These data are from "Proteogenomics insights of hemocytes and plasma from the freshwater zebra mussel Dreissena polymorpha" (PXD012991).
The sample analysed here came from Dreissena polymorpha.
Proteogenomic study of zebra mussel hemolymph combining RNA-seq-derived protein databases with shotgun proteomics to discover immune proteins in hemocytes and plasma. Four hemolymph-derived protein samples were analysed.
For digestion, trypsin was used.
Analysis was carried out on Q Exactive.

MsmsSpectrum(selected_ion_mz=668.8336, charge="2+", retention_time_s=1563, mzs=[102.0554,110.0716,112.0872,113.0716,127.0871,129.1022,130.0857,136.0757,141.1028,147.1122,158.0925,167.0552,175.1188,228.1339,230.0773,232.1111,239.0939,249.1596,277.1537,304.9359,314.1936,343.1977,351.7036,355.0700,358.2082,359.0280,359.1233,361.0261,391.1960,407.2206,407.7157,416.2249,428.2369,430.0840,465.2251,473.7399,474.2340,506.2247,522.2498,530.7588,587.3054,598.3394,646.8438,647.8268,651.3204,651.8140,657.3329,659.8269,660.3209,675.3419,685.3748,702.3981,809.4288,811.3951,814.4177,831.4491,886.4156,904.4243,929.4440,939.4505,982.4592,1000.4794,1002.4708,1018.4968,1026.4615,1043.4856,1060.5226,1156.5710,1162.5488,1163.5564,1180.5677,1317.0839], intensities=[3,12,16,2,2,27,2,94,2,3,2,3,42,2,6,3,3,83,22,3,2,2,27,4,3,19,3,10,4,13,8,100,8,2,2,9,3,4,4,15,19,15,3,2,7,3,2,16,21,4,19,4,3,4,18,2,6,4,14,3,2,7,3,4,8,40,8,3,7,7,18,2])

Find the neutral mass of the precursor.
Subtract 1.00728 from the m/z and multiply the result by 2: 1335.653 Da.

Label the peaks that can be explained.
| m/z | ion |
|---|---|
| 175.1188 | y1 |
| 702.3981 | y6 |
| 351.7036 | y6^2 |
| 831.4491 | y7 |
| 416.2249 | y7^2 |
| 473.7399 | y8^2 |
| 1060.5226 | y9 |
| 530.7588 | y9^2 |
| 587.3054 | y10^2 |
| 277.1537 | b2 |
| 391.1960 | b3 |
| 506.2247 | b4 |
| 1162.5488 | b10 |
| 158.0925 | y1-NH3 |
| 314.1936 | y2-NH3 |
| 428.2369 | y3-NH3 |
| 598.3394 | y5-NH3 |
| 685.3748 | y6-NH3 |
| 814.4177 | y7-NH3 |
| 407.2206 | y7-H2O^2 |
| 407.7157 | y7-NH3^2 |
| 929.4440 | y8-NH3 |
| 465.2251 | y8-NH3^2 |
| 1043.4856 | y9-NH3 |
| 522.2498 | y9-NH3^2 |
| 1156.5710 | y10-NH3 |
| 249.1596 | a2 |
| 659.8269 | precursor-H2O^2 |
| 660.3209 | precursor-NH3^2 |
| 228.1339 | int(LN) |
| 230.0773 | int(ND) |
| 102.0554 | imm E |
| 112.0872 | imm R-NH3 |
| 136.0757 | imm Y |
| 1163.5564 | b10 iso1 |

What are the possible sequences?
YLNDESGLNRR
Match probability: 0.99